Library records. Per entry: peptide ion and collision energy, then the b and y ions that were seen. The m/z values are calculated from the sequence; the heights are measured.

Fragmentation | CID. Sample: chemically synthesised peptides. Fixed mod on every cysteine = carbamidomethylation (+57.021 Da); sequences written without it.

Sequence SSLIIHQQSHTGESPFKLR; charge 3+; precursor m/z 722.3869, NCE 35
282.187 / 1 y4(2+)
288.155 / 6 b3
288.203 / 6 y2
326.195 / 1 b6(2+)
374.229 / 2 y6(2+)
390.224 / 5 b7(2+)
401.239 / 7 b4
416.298 / 3 y3
438.751 / 3 y7(2+)
454.253 / 1 b8(2+)
467.261 / 2 y8(2+)
514.324 / 7 b5
563.366 / 6 y4
566.299 / 7 b10(2+)
586.315 / 7 y10(2+)
616.823 / 15 b11(2+)
629.831 / 4 y11(2+)
645.333 / 6 b12(2+)
651.382 / 15 b6
660.419 / 30 y5
693.860 / 37 y12(2+)
709.855 / 100 b13(2+)
747.451 / 12 y6
753.371 / 6 b14(2+)
757.889 / 14 y13(2+)
779.441 / 9 b7
801.897 / 4 b15(2+)
826.419 / 76 y14(2+)
875.431 / 8 b16(2+)
876.494 / 11 y7
882.961 / 58 y15(2+)
907.500 / 8 b8
933.515 / 13 y8
939.479 / 14 b17(2+)
939.503 / 14 y16(2+)
994.532 / 8 b9
996.021 / 12 b18(2+)
996.045 / 12 y17(2+)
1034.563 / 12 y9
1131.591 / 3 b10
1171.622 / 3 y10
1232.638 / 1 b11
1258.654 / 1 y11
1289.660 / 1 b12
1386.712 / 1 y12
1418.702 / 1 b13
1505.734 / 1 b14

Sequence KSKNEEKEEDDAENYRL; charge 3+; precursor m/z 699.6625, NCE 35
216.134 / 2 b2
226.137 / 1 y3(2+)
229.640 / 1 b4(2+)
288.203 / 3 y2
294.161 / 1 b5(2+)
344.229 / 3 b3
383.198 / 1 y6(2+)
422.730 / 9 b7(2+)
451.266 / 11 y3
458.272 / 1 b4
487.251 / 11 b8(2+)
498.225 / 1 y8(2+)
551.772 / 12 b9(2+)
565.309 / 33 y4
587.315 / 10 b5
609.286 / 53 b10(2+)
627.268 / 1 y10(2+)
666.799 / 55 b11(2+)
691.315 / 10 y11(2+)
694.352 / 14 y5
702.318 / 1 b12(2+)
716.357 / 12 b6
755.836 / 13 y12(2+)
765.389 / 56 y6
766.839 / 29 b13(2+)
820.358 / 7 y13(2+)
823.861 / 8 b14(2+)
844.452 / 9 b7
877.379 / 28 y14(2+)
880.416 / 51 y7
905.392 / 5 b15(2+)
941.427 / 27 y15(2+)
973.495 / 2 b8
983.443 / 1 b16(2+)
984.943 / 100 y16(2+)
995.443 / 27 y8
1102.537 / 1 b9
1124.485 / 18 y9
1217.564 / 1 b10
1253.528 / 10 y10
1332.591 / 1 b11
1381.623 / 1 y11
1403.629 / 1 b12
1510.666 / 1 y12
1532.671 / 1 b13
1639.708 / 1 y13
1753.751 / 1 y14

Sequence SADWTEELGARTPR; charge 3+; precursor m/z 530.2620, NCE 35
159.076 / 7 b2
175.119 / 1 y1
187.113 / 1 y3(2+)
265.164 / 1 y4(2+)
272.172 / 1 y2
274.103 / 9 b3
300.682 / 1 y5(2+)
329.193 / 5 y6(2+)
373.219 / 1 y3
385.735 / 4 y7(2+)
450.257 / 4 y8(2+)
460.183 / 10 b4
514.778 / 27 y9(2+)
561.230 / 4 b5
565.302 / 77 y10(2+)
658.341 / 59 y11(2+)
690.273 / 1 b6
707.833 / 2 b13(2+)
715.855 / 100 y12(2+)
751.373 / 4 y13(2+)
770.463 / 1 y7
819.316 / 1 b7
932.400 / 1 b8
989.421 / 1 b9
1060.458 / 1 b10